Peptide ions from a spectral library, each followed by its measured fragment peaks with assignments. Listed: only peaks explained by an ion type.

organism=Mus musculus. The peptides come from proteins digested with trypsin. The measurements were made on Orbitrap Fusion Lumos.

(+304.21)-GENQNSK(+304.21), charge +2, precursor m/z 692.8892
- (305.215 80) = whole tag
- (362.239 41) = b1
- (451.322 66) = y1
- (463.288 26) = a2
- (491.282 60) = b2
- (520.344 13) = y2-H2O
- (538.354 68) = y2
- (577.328 16) = a3
- (605.328 70) = b3
- (652.396 79) = y3
- (684.383 26) = p-NH3²⁺
- (705.387 31) = a4
- (733.384 100) = b4
- (763.432 21) = y4-NH3
- (780.458 29) = y4
- (819.432 20) = a5
- (847.419 80) = b5
- (877.471 16) = y5-NH3
- (894.503 29) = y5
- (906.459 19) = a6
- (934.460 32) = b6
How sure: 0.99

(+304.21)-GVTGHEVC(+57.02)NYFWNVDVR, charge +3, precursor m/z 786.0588
- (110.072 100) = H immonium
- (120.081 12) = F immonium
- (136.076 13) = Y immonium
- (159.092 6) = W immonium
- (175.119 24) = y1
- (274.189 49) = y2
- (305.213 7) = whole tag
- (362.236 9) = b1
- (378.721 41) = b5²⁺
- (443.243 49) = b6²⁺
- (461.305 10) = b2
- (492.779 14) = b7²⁺
- (562.355 10) = b3
- (619.380 64) = b4
- (756.443 9) = b5
- (788.416 9) = y6
- (935.480 7) = y7
- (1212.577 8) = y9
- (1372.598 9) = y10
How sure: 0.99

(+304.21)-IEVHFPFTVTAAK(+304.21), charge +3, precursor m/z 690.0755
- (110.072 100) = H immonium
- (120.081 39) = F immonium
- (201.125 7) = TV internal
- (229.119 4) = EV internal
- (245.131 19) = FP internal
- (305.217 13) = whole tag
- (328.168 11) = PFT-H2O internal
- (346.178 6) = PFT internal
- (390.305 6) = a1
- (392.241 28) = b4²⁺
- (418.301 17) = b1
- (451.325 33) = y1
- (522.361 14) = y2
- (547.344 37) = b2
- (618.423 9) = a3
- (634.383 4) = y9-H2O²⁺
- (646.414 54) = b3
- (694.445 15) = y4
- (755.476 8) = a4
- (783.468 19) = b4
- (894.568 5) = y6
- (902.547 5) = a5
- (930.539 6) = b5
How sure: 0.99

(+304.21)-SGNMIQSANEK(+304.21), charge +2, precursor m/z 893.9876
- (305.215 34) = whole tag
- (392.252 34) = b1
- (451.318 34) = y1
- (563.316 80) = b3
- (666.357 26) = a4
- (694.366 100) = b4
- (807.447 52) = b5
- (852.495 23) = y5
- (935.491 38) = b6
- (963.506 44) = y6-NH3
- (980.540 34) = y6
How sure: 0.99